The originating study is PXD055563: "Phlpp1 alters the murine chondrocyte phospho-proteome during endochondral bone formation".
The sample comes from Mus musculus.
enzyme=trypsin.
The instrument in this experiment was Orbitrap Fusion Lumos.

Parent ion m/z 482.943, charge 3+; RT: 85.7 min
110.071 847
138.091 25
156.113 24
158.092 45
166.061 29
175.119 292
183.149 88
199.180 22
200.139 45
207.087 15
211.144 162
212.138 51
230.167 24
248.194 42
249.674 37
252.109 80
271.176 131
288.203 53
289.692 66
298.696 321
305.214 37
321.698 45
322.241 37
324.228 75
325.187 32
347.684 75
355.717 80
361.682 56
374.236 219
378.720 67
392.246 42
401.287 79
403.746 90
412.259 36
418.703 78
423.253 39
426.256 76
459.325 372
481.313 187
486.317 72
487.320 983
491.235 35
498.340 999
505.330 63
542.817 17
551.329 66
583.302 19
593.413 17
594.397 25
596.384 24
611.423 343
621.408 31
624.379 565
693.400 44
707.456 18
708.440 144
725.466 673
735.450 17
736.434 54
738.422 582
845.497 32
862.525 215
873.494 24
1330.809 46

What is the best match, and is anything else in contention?
* (+304.21)-S(+79.97)IHNLPLIR - secure

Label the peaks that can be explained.
* 110.071 = imm(H)
* 158.092 = y1-NH3+
* 175.119 = y1+
* 183.149 = int. LP-CO
* 211.144 = int. LP
* 249.674 = y4++
* 252.109 = int. HN
* 271.176 = y2-NH3+
* 288.203 = y2+
* 305.214 = cleaved tag
* 324.228 = int. LPL
* 325.187 = int. NLP
* 361.682 = b3++
* 401.287 = y3+
* 418.703 = b4++
* 423.253 = y7-NH3++
* 426.256 = b5-H3PO4++
* 481.313 = y4-NH3+
* 487.320 = b2-H3PO4+
* 498.340 = y4+
* 594.397 = y5-NH3+
* 611.423 = y5+
* 624.379 = b3-H3PO4+
* 708.440 = y6-NH3+
* 725.466 = y6+
* 738.422 = b4-H3PO4+
* 845.497 = y7-NH3+
* 862.525 = y7+

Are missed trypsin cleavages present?
None.

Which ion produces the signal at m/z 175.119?
The peak at m/z 175.119 is assigned to y1+, which represents the last residue (R), charge 1+.